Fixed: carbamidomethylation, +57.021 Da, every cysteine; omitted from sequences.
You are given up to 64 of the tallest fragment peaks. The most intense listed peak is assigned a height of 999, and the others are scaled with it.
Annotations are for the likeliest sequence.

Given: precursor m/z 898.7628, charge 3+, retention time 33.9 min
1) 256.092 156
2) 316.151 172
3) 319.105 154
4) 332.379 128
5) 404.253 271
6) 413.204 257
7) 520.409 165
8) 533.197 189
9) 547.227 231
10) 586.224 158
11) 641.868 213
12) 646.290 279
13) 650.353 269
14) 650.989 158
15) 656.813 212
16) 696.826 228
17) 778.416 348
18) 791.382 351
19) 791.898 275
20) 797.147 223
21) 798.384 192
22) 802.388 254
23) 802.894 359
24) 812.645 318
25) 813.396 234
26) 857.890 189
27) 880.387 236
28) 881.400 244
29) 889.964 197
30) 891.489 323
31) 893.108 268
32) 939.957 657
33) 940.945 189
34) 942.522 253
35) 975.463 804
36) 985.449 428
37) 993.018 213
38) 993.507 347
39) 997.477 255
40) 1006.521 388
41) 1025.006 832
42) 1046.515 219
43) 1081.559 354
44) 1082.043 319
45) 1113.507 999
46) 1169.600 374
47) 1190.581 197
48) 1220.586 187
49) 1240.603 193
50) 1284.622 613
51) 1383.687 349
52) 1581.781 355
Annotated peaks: none made
First choice: not identified

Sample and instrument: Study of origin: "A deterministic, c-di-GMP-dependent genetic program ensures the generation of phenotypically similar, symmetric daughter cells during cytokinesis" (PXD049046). Source organism: Myxococcus xanthus. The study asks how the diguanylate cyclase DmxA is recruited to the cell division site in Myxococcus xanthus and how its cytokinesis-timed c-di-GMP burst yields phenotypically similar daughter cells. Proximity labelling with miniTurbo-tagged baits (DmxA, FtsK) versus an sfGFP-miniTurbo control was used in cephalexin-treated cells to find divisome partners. Sample conditions: material: cells; treatment: biotin 100 µM and cephalexin 35 µg/ml; time: 4 h; medium: 1% CTT liquid medium; extract: streptavidin enrichment of biotinylated proteins, on-bead tryptic digest. Peptides were generated by digestion with trypsin. These are HCD spectra acquired on Orbitrap Exploris 480.